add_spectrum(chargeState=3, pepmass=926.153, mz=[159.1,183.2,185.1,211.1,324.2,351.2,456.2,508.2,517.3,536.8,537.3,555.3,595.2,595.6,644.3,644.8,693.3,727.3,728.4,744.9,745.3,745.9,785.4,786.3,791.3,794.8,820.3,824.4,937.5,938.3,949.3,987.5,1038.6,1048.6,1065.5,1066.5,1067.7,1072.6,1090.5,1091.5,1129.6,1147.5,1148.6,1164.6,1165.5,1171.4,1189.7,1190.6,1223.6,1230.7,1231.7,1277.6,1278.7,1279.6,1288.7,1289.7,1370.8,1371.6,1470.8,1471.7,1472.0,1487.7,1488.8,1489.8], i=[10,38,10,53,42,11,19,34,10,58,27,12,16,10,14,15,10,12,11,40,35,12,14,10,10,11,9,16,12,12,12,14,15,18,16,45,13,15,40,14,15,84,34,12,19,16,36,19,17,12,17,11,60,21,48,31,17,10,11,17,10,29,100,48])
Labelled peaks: no assignments
Hits: unidentified
Precursor neutral mass: 2775.437 Da

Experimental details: Enzymatic digestion was performed using trypsin. Instrument = Orbitrap Fusion. Fragment masses are of low resolution, good to about 0.5 m/z.